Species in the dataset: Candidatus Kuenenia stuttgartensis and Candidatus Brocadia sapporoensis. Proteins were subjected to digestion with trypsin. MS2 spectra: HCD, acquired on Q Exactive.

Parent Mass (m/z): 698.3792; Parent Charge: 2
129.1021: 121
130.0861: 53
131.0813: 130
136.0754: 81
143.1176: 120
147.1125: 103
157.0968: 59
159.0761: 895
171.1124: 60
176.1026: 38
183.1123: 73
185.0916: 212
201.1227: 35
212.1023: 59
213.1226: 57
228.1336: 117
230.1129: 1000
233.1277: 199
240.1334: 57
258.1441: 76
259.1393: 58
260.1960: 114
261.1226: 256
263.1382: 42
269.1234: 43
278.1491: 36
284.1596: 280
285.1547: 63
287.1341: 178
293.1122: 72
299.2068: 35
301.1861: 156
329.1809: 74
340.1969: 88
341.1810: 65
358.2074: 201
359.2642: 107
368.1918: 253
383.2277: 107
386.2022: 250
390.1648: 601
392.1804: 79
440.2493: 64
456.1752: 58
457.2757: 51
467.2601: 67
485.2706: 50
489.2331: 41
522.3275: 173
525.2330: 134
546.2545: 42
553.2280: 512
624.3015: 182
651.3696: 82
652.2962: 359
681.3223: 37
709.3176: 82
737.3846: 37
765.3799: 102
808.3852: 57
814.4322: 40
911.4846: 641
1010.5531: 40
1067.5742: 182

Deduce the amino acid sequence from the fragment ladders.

At charge 2+, a precursor m/z of 698.3792 gives a neutral mass of 1394.744 Da.

We read the y series from the C-terminus, starting from water plus a proton (19.018):
y1 147.1125: +128.0947 = K
y2 260.1960: +113.0835 = L/I
y3 359.2642: +99.0682 = V
y4 522.3275: +163.0633 = Y
y5 651.3696: +129.0421 = E
y6 814.4322: +163.0626 = Y
y7 911.4846: +97.0524 = P
y8 1010.5531: +99.0685 = V
y9 1067.5742: +57.0211 = G
The whole peptide (MH+) lies 328.18 above the last y ion, matching an unread stretch

The b series is read from the N-terminus and starts from a proton (1.007):
b2 159.0761: +158.0688 = a gap that may be A + S, or G + T (this step gives no order)
b3 230.1129: +71.0368 = A
b4 329.1809: +99.0680 = V
b5 386.2022: +57.0213 = G
b6 485.2706: +99.0684 = V

Combined: [158.0688 Da]AVGVPYEYVLK. These steps give only the mass of each gap. Leu and Ile weigh the same, so both are written L.

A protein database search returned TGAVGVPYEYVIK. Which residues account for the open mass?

TG accounts for the 158.0688 gap (calc. 158.069).
The peptide's calculated mass is 1394.745 Da.

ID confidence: high
Peaks accounted for: y1 (147.1125) | y2 (260.1960) | y3 (359.2642) | y4 (522.3275) | y5 (651.3696) | y6 (814.4322) | y7 (911.4846) | y8 (1010.5531) | y9 (1067.5742) | b2 (159.0761) | b3 (230.1129) | b4 (329.1809) | b5 (386.2022) | b6 (485.2706) | y1-H2O (129.1021) | y1-NH3 (130.0861) | b3-H2O (212.1023) | b5-H2O (368.1918) | b6-H2O (467.2601) | a2 (131.0813) | a4 (301.1861) | a5 (358.2074) | a6 (457.2757) | internal AV-CO (143.1176) | internal VG (157.0968) | internal AV (171.1124) | internal GAV (228.1336) | internal PY-CO (233.1277) | internal PY (261.1226) | internal YV (263.1382) | internal GAVG (285.1547) | internal YE (293.1122) | internal PYE (390.1648) | internal EYV (392.1804) | internal YEY (456.1752) | internal VPYE (489.2331) | internal PYEY (553.2280) | internal PYEYV (652.2962) | internal PYEYVI (765.3799) | immonium Y (136.0754)